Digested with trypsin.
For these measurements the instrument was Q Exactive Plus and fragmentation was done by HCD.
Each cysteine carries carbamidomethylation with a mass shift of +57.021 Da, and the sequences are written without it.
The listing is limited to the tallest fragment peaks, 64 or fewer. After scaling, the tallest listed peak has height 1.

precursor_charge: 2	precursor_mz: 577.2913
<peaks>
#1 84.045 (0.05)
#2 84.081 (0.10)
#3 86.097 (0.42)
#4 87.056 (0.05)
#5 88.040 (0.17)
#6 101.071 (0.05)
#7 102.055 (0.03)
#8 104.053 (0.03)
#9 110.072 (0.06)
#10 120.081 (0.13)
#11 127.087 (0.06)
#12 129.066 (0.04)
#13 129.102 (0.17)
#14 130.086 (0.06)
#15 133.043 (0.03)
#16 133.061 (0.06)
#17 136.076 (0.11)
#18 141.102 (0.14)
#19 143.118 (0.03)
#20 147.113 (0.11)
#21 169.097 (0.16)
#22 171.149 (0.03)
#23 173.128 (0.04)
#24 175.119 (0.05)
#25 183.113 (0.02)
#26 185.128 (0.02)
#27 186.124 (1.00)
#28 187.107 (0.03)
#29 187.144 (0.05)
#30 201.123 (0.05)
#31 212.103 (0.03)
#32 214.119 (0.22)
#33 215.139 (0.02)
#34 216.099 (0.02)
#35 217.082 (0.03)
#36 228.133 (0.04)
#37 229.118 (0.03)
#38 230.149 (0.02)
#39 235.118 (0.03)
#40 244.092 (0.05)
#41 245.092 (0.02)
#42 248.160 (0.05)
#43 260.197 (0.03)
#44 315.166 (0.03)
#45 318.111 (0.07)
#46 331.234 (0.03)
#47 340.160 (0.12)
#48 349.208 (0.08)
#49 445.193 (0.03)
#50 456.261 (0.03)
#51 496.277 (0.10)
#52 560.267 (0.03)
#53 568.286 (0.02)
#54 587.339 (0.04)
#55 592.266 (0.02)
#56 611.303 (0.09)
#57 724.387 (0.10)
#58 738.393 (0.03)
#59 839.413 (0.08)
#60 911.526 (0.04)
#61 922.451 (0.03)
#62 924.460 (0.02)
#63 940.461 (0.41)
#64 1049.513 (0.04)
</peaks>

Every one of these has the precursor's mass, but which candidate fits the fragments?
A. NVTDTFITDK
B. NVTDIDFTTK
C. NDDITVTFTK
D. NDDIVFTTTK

Candidate B, NVTDIDFTTK. b and y ions with a match: 6 for A, 10 for B, 3 for C and 3 for D.

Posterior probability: 0.99
Ion assignments: Imm-K-17 (84.081), Imm-L/I (86.097), a1 (87.056), Imm-D (88.040), Imm-F (120.081), y1-18 (129.102), y1-17 (130.086), y1 (147.113), internal VT-28 (173.128), internal VT-18 (183.113), a2 (186.124), internal VT (201.123), b2 (214.119), internal TD (217.082), internal DI (229.118), y2-18 (230.149), y2 (248.160), b3 (315.166), y3 (349.208), internal TDID (445.193), y4 (496.277), prec-18^2 (568.286), y5 (611.303), y6 (724.387), y7 (839.413), y8-18 (922.451), y8 (940.461)